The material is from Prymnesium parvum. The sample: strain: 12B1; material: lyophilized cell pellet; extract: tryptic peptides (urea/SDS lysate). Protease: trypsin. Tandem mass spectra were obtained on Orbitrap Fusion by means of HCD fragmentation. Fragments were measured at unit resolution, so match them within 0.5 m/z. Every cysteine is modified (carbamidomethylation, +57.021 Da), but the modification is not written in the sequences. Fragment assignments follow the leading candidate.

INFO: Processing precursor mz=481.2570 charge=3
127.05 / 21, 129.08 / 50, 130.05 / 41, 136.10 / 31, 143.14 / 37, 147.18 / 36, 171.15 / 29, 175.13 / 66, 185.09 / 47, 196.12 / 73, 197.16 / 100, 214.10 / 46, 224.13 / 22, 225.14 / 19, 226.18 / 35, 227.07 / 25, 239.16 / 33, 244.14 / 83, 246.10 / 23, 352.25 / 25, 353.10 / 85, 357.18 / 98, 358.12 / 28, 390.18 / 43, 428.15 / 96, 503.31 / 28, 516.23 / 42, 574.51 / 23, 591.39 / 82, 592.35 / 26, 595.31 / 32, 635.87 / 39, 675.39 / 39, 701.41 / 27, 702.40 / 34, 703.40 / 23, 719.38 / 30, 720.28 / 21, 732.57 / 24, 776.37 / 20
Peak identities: y1-18 (129.08), y1 (147.18), b2 (239.16), y2 (246.10), b3 (353.10), y4 (390.18), y5 (503.31), y6 (574.51), b5 (595.31), y7 (675.39), y8 (776.37)
Putative peptide: THNEIATTALSGVK
Confidence: 99%
Next best: none
Modified residues: none
Molecular formula: C61H104N18O22
Theoretical neutral mass: 1440.7573 Da
Error: -5.6 ppm
Intensity explained: 24%
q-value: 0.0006
Precursor neutral mass: 1440.749 Da
Order not fixed by the main ion series: T1-H2, E4-I5, S11-G12